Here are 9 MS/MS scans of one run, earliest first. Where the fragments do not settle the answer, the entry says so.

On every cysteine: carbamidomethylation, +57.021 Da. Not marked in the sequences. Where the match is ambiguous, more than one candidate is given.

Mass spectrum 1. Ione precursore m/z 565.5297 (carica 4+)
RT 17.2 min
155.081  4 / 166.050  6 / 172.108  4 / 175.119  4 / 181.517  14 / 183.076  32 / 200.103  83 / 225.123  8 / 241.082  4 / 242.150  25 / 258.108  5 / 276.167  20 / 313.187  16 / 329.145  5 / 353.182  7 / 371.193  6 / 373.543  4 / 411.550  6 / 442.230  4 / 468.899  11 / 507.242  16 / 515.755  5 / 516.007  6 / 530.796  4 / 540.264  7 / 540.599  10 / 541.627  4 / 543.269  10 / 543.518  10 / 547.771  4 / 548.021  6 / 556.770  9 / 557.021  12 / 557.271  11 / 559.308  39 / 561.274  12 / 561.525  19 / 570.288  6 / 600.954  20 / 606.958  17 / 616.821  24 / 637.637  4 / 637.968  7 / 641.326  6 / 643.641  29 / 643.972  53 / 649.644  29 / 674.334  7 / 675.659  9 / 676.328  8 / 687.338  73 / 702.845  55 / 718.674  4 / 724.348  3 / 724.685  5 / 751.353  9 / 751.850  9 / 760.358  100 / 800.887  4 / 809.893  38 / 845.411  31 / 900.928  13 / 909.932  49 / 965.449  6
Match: AQLQEAVDGDDGSKRGVQETR
How sure: firm, 99%
Runners-up: none
Chemical formula: C90H151N31O37
Theoretical neutral mass: 2258.0887 Da
Bonds covered: 14 of 20
Species: Chlamydomonas reinhardtii
Measured neutral mass: 2258.090 Da
Fragment annotation:
- 175.119: y1 +R
- 276.167: y2 +T
- 530.796: y9²⁺
- 559.308: y10²⁺ +G
- 616.821: y11²⁺ +D
- 411.550: y11³⁺
- 674.334: y12²⁺ +D
- 702.845: y13²⁺ +G
- 468.899: y13³⁺
- 760.358: y14²⁺ +D
- 507.242: y14³⁺
- 809.893: y15²⁺ +V
- 540.264: y15³⁺
- 845.411: y16²⁺ +A
- 909.932: y17²⁺ +E
- 606.958: y17³⁺
- 649.644: y18³⁺ +Q
- 687.338: y19³⁺ +L
- 515.755: y19⁴⁺
- 547.771: y20⁴⁺ +Q
- 200.103: b2 +AQ
- 313.187: b3 +L
- 570.288: b5 +QE
- 641.326: b6 +A
- 751.353: y14-H2O²⁺
- 751.850: y14-NH3²⁺
- 800.887: y15-H2O²⁺
- 900.928: y17-H2O²⁺
- 965.449: y18-NH3²⁺
- 183.076: b2-NH3
- 172.108: a2
- 561.274: parent-NH3⁴⁺
- 242.150: int(QL)
- 258.108: int(QE)
- 329.145: int(QEA)
- 353.182: int(LQE-H2O)
- 371.193: int(LQE)
- 442.230: int(LQEA)
- 516.007: y19⁴⁺ 13C
- 540.599: y15³⁺ 13C
- 548.021: y20⁴⁺ 13C
- 561.525: parent-NH3⁴⁺ 13C

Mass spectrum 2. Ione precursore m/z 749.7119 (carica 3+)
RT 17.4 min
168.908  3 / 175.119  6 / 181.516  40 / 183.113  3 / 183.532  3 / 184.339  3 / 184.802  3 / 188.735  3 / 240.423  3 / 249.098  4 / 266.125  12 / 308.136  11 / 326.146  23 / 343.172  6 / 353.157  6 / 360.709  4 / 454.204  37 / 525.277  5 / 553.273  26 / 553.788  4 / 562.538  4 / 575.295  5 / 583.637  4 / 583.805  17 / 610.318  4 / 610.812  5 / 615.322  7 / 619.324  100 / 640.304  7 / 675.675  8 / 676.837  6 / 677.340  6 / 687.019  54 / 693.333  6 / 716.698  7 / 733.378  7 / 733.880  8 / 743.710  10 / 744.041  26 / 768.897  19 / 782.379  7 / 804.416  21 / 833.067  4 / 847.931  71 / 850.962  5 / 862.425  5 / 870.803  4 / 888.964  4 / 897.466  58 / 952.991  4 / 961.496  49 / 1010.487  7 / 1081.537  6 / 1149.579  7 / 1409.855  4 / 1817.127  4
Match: TSHQVSAALDAPGPSGRPGSAQR
How sure: firm, 99%
Runners-up: none
Chemical formula: C92H151N33O33
Theoretical neutral mass: 2246.1152 Da
Bonds covered: 12 of 22
Species: Chlamydomonas reinhardtii
Measured neutral mass: 2246.114 Da
Fragment annotation:
- 175.119: y1 +R
- 615.322: y6
- 583.805: y12²⁺
- 619.324: y13²⁺ +A
- 676.837: y14²⁺ +D
- 733.378: y15²⁺ +L
- 768.897: y16²⁺ +A
- 804.416: y17²⁺ +A
- 847.931: y18²⁺ +S
- 897.466: y19²⁺ +V
- 961.496: y20²⁺ +Q
- 687.019: y21³⁺ +H
- 326.146: b3 +TSH
- 454.204: b4 +Q
- 553.273: b5 +V
- 640.304: b6 +S
- 782.379: b8 +AA
- 1010.487: b10 +LD
- 1149.579: y12-NH3
- 575.295: y12-NH3²⁺
- 610.318: y13-H2O²⁺
- 610.812: y13-NH3²⁺
- 308.136: b3-H2O
- 693.333: b7-H2O
- 525.277: a5
- 743.710: parent-H2O³⁺
- 744.041: parent-NH3³⁺
- 266.125: int(HQ)
- 353.157: int(SHQ)
- 677.340: y14²⁺ 13C
- 733.880: y15²⁺ 13C

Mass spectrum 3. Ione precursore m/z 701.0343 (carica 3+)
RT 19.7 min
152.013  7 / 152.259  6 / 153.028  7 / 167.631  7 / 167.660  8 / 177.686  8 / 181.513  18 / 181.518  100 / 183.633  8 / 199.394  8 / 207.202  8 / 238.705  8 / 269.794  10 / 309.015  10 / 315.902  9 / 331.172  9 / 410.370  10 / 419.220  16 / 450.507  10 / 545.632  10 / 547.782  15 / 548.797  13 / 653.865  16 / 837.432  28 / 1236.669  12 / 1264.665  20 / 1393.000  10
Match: SSRPLAPAGAEGAVHGGGGSPLR
How sure: tentative, 60%
Runners-up: another sequence or form (tentative, 40%)
Measured neutral mass: 2100.081 Da
Fragment annotation:
- 837.432: y9
- 419.220: y9²⁺
- 331.172: b3 +SSR
- 547.782: b12²⁺
- 1264.665: b14 +AV
- 1236.669: a14

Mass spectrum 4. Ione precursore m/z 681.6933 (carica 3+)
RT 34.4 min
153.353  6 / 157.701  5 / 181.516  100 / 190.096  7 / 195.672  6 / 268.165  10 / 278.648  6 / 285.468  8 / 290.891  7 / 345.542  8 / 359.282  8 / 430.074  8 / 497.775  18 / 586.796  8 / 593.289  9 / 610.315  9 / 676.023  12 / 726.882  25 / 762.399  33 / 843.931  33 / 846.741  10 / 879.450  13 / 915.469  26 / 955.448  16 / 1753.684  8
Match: LTAAYASNTGVPGSPLRPDR
How sure: good, 90%
Runners-up: none
Chemical formula: C88H143N27O29
Theoretical neutral mass: 2042.0545 Da
Bonds covered: 6 of 19
Species: Chlamydomonas reinhardtii
Measured neutral mass: 2042.058 Da
Fragment annotation:
- 497.775: y9²⁺
- 726.882: y14²⁺
- 762.399: y15²⁺ +A
- 843.931: y16²⁺ +Y
- 879.450: y17²⁺ +A
- 610.315: y18³⁺ +A
- 268.165: b3-H2O
- 676.023: parent-NH3³⁺

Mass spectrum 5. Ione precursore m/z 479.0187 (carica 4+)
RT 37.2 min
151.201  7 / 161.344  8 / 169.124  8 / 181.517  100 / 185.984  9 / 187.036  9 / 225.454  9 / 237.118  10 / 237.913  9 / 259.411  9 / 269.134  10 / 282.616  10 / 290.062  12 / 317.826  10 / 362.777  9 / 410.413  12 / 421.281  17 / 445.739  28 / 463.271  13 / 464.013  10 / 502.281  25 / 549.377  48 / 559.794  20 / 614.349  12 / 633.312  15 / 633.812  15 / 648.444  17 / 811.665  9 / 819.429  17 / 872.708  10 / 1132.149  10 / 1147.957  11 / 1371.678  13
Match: KPPLLVM[Oxidation]DLATNKEATR
How sure: good, 90%
Runners-up: none
Chemical formula: C83H145N23O26S
Theoretical neutral mass: 1912.0452 Da
Bonds covered: 6 of 16
Species: Chlamydomonas reinhardtii
Measured neutral mass: 1912.046 Da
Fragment annotation:
- 819.429: y7
- 445.739: y8²⁺ +A
- 502.281: y9²⁺ +L
- 559.794: y10²⁺ +D
- 633.312: y11²⁺ +M[Oxidation]
- 549.377: b5
- 648.444: b6 +V
- 421.281: int(PPLL)
- 633.812: y11²⁺ 13C

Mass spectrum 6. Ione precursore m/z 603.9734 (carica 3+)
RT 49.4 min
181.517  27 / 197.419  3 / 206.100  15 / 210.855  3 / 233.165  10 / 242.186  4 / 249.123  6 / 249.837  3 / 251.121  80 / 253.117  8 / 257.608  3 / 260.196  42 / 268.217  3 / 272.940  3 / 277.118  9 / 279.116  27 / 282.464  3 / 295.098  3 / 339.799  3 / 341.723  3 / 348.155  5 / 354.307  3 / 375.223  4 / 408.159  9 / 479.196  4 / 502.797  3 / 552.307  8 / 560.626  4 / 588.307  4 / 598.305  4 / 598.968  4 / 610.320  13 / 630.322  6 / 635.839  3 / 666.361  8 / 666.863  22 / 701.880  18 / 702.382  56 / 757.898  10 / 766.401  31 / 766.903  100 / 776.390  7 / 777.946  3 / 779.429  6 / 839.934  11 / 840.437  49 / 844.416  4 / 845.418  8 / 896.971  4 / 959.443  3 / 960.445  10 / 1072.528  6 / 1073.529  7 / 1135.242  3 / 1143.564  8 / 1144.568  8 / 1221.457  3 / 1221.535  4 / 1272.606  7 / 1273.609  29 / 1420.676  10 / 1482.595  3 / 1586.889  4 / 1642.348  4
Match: MFEALDVDRTGTVDIK
How sure: good, 90%
Runners-up: none
Chemical formula: C78H128N20O27S
Theoretical neutral mass: 1808.8978 Da
Bonds covered: 7 of 15
Species: Chlamydomonas reinhardtii
Measured neutral mass: 1808.898 Da
Fragment annotation:
- 260.196: y2 +IK
- 375.223: y3 +D
- 552.307: y10²⁺
- 666.361: y12²⁺ +LD
- 701.880: y13²⁺ +A
- 766.401: y14²⁺ +E
- 839.934: y15²⁺ +F
- 279.116: b2 +MF
- 408.159: b3 +E
- 479.196: b4 +A
- 242.186: y2-H2O
- 251.121: a2
- 348.155: int(FEA)

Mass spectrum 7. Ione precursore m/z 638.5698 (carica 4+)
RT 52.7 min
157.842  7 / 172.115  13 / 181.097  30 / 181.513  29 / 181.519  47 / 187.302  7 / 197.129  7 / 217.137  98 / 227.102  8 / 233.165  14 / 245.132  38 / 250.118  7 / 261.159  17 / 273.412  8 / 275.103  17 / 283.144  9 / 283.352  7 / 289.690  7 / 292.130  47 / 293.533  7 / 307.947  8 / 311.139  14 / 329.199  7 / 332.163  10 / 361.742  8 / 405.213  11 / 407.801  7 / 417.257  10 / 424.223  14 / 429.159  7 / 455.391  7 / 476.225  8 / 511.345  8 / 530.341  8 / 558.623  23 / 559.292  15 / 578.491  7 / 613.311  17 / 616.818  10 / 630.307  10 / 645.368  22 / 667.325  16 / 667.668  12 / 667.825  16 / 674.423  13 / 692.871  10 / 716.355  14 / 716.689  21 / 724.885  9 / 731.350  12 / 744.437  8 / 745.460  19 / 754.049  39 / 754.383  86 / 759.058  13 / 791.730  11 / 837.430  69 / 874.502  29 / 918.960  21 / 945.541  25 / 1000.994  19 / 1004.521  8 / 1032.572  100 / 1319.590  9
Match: YQLFYYPESKEVEMVDIKNR
How sure: firm, 99%
Runners-up: none
Chemical formula: C117H175N27O35S
Theoretical neutral mass: 2550.2465 Da
Bonds covered: 11 of 19
Species: Chlamydomonas reinhardtii
Measured neutral mass: 2550.250 Da
Fragment annotation:
- 417.257: y3 +KNR
- 530.341: y4 +I
- 645.368: y5 +D
- 744.437: y6 +V
- 1004.521: y8 +EM
- 616.818: y10²⁺ +EV
- 837.430: y14²⁺
- 558.623: y14³⁺
- 918.960: y15²⁺ +Y
- 667.325: y16³⁺ +Y
- 716.355: y17³⁺ +F
- 754.049: y18³⁺ +L
- 292.130: b2 +YQ
- 405.213: b3 +L
- 275.103: b2-NH3
- 424.223: int(LFY)
- 716.689: y17³⁺ 13C
- 754.383: y18³⁺ 13C

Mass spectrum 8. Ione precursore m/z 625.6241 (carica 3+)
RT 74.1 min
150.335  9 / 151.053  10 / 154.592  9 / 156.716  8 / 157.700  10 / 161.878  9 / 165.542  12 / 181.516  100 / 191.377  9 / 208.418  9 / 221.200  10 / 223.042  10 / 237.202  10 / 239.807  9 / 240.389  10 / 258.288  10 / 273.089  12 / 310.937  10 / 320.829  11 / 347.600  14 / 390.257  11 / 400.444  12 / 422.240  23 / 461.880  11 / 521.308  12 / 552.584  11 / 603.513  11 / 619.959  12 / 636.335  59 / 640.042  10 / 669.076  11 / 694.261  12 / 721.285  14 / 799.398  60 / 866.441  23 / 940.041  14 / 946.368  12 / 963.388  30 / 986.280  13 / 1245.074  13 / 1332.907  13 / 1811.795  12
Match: SPFEMEGANLYDVFQK
How sure: good, 90%
Runners-up: none
Chemical formula: C85H123N19O27S
Theoretical neutral mass: 1873.8557 Da
Bonds covered: 6 of 15
Species: Chlamydomonas reinhardtii
Measured neutral mass: 1873.850 Da
Fragment annotation:
- 422.240: y3 +FQK
- 521.308: y4 +V
- 636.335: y5 +D
- 799.398: y6 +Y
- 721.285: b6
- 963.388: b9 +GAN
- 946.368: b9-NH3

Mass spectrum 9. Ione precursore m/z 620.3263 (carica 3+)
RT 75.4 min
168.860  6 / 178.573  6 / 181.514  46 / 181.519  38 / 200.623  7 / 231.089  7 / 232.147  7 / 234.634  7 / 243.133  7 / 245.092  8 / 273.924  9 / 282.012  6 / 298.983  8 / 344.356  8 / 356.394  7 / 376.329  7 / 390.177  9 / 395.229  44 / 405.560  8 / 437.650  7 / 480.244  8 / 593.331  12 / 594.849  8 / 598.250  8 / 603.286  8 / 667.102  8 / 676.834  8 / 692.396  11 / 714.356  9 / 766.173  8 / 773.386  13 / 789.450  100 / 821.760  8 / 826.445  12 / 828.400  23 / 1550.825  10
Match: FNQPNLNLEPVLDFAK
How sure: good, 90%
Runners-up: none
Chemical formula: C86H131N21O25
Theoretical neutral mass: 1857.9625 Da
Bonds covered: 7 of 15
Measured neutral mass: 1857.957 Da
Fragment annotation:
- 480.244: y4
- 593.331: y5 +L
- 692.396: y6 +V
- 789.450: y7 +P
- 395.229: y7²⁺
- 390.177: b3 +FNQ
- 714.356: b6 +PNL
- 828.400: b7 +N
- 245.092: b2-NH3
- 243.133: int(LE)

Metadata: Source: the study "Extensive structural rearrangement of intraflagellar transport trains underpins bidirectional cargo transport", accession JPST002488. Organism of origin: Chlamydomonas reinhardtii. Experimental condition: strain: CC-4422 (dhc1b-3, mt+); genotype: dhc1b-3 temperature-sensitive dynein-2 heavy chain mutant; material: cilia; treatment: 34 °C for 10 hours, in situ DSSO cross-linking; medium: Tris-acetate-phosphate (TAP); extract: DSSO cross-linked peptides, size exclusion chromatography fraction; fraction: SEC C4. Proteins were cut into peptides with trypsin. For these measurements the instrument was Orbitrap Eclipse.